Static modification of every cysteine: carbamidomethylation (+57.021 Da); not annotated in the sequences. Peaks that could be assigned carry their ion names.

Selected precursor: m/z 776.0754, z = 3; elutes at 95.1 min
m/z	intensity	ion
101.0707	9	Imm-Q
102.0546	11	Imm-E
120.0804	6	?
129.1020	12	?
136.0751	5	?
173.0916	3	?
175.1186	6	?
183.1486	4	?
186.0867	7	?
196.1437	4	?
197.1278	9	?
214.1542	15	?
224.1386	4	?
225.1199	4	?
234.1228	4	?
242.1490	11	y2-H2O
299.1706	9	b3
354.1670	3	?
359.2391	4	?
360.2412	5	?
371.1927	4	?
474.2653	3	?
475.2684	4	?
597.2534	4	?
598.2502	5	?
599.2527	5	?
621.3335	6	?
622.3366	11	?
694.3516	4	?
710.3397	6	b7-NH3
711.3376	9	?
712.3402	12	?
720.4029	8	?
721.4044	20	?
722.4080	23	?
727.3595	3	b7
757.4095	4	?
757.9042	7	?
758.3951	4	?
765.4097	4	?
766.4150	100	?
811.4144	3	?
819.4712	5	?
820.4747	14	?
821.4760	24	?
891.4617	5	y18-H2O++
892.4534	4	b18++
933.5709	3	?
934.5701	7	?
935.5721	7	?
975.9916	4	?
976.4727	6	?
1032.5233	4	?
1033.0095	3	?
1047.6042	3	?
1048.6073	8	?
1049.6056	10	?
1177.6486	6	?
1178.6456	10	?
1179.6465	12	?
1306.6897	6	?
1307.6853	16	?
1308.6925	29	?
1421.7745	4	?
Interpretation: ALNVEEAPSDVKVSGADTILGQI
How sure: 60%
Neutral mass: 2325.204 Da

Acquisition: Experimental condition: material: tempeh; extract: SDS lysate, S-Trap tryptic peptides. The enzyme used for digestion was trypsin. Fragmentation by HCD; spectra measured on Orbitrap Exploris 480.